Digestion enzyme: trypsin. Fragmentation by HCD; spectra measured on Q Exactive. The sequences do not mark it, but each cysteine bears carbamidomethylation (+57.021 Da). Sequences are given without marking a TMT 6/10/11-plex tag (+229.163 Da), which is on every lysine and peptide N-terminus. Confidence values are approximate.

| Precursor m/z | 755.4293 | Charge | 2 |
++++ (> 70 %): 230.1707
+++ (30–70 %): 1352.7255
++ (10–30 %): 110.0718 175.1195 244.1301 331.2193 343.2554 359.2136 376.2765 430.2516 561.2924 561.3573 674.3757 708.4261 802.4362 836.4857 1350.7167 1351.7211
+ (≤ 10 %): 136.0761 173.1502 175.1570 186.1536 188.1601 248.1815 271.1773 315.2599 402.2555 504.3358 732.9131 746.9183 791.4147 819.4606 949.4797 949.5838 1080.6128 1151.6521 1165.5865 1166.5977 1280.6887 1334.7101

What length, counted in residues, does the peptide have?
Its length is 9 residues.

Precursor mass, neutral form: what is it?
Mass (neutral) 1508.844 Da, computed as (m/z − 1.00728) × 2.

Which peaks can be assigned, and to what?
376.2765 (y1 +K) | 504.3358 (y2 +Q) | 561.3573 (y3 +G) | 708.4261 (y4 +F) | 836.4857 (y5 +Q) | 1080.6128 (y7 +ML) | 1151.6521 (y8 +A) | 359.2136 (b1 +E) | 430.2516 (b2 +A) | 561.2924 (b3 +M) | 674.3757 (b4 +L) | 802.4362 (b5 +Q) | 819.4606 (y5-NH3) | 331.2193 (a1) | 402.2555 (a2) | 746.9183 (precursor-NH3^2) | 230.1707 (whole tag)

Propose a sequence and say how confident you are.
EAMLQFGQK (confidence 99%)

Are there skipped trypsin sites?
No, none.